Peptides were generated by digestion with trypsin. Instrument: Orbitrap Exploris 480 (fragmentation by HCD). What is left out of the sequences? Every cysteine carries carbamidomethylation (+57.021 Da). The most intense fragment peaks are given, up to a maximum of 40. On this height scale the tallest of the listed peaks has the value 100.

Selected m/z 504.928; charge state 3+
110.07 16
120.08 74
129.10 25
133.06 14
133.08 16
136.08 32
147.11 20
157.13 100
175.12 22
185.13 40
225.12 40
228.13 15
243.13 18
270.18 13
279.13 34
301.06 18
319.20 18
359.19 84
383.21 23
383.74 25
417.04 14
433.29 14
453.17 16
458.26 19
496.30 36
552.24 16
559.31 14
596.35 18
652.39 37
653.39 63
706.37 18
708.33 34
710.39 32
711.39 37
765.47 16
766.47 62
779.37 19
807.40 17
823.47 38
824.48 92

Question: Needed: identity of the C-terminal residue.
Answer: Lysine, symbol K.

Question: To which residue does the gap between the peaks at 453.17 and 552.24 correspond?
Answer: Here the gap is 99.07, a match for valine (V) with its residue mass of 99.07.

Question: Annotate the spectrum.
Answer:
| m/z | ion |
|---|---|
| 147.11 | y1+ |
| 359.19 | y3+ |
| 458.26 | y4+ |
| 559.31 | y5+ |
| 706.37 | y6+ |
| 453.17 | b4+ |
| 552.24 | b5+ |
| 708.33 | b7+ |
| 807.40 | b8+ |
| 129.10 | y1-H2O+ |
| 110.07 | Imm-H |
| 120.08 | Imm-F |

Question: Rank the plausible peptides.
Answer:
1. EGHEVVGVFTVPDK (confident)